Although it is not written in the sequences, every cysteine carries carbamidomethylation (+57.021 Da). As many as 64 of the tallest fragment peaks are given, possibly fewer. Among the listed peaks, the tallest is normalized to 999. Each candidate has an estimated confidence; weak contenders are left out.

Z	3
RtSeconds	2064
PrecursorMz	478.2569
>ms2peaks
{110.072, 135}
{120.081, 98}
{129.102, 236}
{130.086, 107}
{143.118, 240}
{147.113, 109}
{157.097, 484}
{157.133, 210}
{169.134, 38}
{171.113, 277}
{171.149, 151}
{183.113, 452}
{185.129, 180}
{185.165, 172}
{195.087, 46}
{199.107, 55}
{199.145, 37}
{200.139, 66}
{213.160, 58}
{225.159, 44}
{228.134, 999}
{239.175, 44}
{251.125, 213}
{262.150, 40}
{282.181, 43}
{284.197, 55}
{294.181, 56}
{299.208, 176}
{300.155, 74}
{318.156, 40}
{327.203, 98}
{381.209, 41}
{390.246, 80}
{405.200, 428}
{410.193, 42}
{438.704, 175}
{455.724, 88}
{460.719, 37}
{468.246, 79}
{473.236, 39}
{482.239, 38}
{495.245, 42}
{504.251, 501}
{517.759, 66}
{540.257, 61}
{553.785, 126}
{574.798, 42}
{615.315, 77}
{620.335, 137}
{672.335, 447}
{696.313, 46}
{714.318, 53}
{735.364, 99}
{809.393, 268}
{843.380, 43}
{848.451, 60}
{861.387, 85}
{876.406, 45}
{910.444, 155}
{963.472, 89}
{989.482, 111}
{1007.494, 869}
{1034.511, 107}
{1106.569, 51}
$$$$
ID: VGAVVPTHGFSSFK (near certain)
Precursor error: -1.5 ppm
Intensity explained: 70%
Protein's organism: Homo sapiens
Measured neutral mass: 1431.749 Da
Ions assigned:
110.07	immonium H
120.08	immonium F
129.10	a2
130.09	y1-NH3
143.12	int AV-CO
147.11	y1
157.10	b2
171.11	int AV
171.15	int VV-CO
195.09	int HG
199.11	int PT
199.15	int VV
200.14	a3
228.13	b3
294.18	y2
299.21	a4
327.20	b4
381.21	y3
405.20	y7++
455.72	y8++
468.25	y4
495.25	y9-H2O++
504.25	y9++
540.26	int PTHGF
553.79	y10++
615.32	y5
672.34	y6
809.39	y7
910.44	y8
989.48	y9-H2O
1007.49	y9
1106.57	y10

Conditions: The sample analysed here came from Homo sapiens. These are HCD spectra.